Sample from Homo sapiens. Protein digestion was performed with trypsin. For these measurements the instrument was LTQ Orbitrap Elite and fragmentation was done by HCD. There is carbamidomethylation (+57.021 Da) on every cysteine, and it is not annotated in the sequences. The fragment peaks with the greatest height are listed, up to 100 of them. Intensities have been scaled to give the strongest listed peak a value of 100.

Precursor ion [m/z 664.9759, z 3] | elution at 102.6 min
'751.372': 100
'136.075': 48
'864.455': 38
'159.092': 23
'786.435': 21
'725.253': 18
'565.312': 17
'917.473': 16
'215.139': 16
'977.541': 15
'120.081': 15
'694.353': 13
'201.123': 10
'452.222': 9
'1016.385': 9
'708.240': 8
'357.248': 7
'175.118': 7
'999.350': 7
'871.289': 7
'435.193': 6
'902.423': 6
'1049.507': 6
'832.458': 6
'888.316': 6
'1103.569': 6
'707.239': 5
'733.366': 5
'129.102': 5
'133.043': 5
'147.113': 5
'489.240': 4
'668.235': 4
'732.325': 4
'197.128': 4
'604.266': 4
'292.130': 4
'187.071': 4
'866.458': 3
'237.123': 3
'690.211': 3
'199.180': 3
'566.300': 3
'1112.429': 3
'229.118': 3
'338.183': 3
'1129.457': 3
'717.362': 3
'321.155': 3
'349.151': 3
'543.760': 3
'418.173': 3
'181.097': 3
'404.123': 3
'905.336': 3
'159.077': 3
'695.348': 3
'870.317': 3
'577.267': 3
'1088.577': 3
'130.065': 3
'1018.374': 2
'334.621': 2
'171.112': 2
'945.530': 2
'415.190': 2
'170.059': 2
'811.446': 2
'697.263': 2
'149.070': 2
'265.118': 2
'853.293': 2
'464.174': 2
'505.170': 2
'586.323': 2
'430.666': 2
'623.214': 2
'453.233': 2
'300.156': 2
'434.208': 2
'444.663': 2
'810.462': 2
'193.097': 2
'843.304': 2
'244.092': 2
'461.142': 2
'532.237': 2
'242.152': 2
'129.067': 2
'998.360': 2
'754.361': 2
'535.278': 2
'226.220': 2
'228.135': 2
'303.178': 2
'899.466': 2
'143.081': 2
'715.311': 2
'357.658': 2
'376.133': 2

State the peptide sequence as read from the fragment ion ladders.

Neutral precursor mass: 1991.906 Da, from m/z 664.9759 at charge 3+.

y series, read from the C-terminus, beginning at water plus a proton (19.018):
y1 175.118: +156.100 = R
y2 338.183: +163.065 = Y
y3 452.222: +114.039 = N
y4 565.312: +113.090 = L/I
y5 694.353: +129.041 = E
y6 751.372: +57.019 = G
y7 864.455: +113.083 = L/I
y8 977.541: +113.086 = L/I
Final y -> MH+: 1015.37 = a stretch that the mass alone does not identify

b ions in order from the N-terminus, measured from a proton (1.007):
b2 265.118: +264.111 = possibly T + Y
b? 668.235: +403.117 = a stretch that the mass alone does not identify
b? 725.253: +57.018 = G
b? 888.316: +163.063 = Y
b? 1016.385: +128.069 = Q
b? 1129.457: +113.072 = L/I

Result: [264.111][403.117]GYQLLGELNYR, incomplete where a mass is shown. Each L may be isoleucine.

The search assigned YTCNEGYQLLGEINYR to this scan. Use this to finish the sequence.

Gap 264.111 -> YT (264.111)
Gap 403.117 -> C[Carbamidomethyl]NE (403.116)
The whole peptide comes to 1991.905 Da, against 1991.906 measured.

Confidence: 0.99
Annotated peaks:
imm C(cam)	133.04
imm Y	136.08
EG-CO internal	159.08
LG internal	171.11
y1	175.12
EG internal	187.07
IN internal	228.14
a2	237.12
NE internal	244.09
b2	265.12
YQ internal	292.13
LGE internal	300.16
y2-NH3	321.16
y2	338.18
GYQ internal	349.15
CNE internal	404.12
y3-NH3	435.19
y3	452.22
CNEG internal	461.14
NEGY internal	464.17
TCNE internal	505.17
y4	565.31
b5	668.24
y5	694.35
a6	697.26
b6-H2O	707.24
b6-NH3	708.24
b6	725.25
y6-H2O	733.37
y6	751.37
y7	864.46
b7-H2O	870.32
b7-NH3	871.29
b7	888.32
y8	977.54
b8-H2O	998.36
b8-NH3	999.35
b8	1016.39
y9-NH3	1088.58
b9-NH3	1112.43
b9	1129.46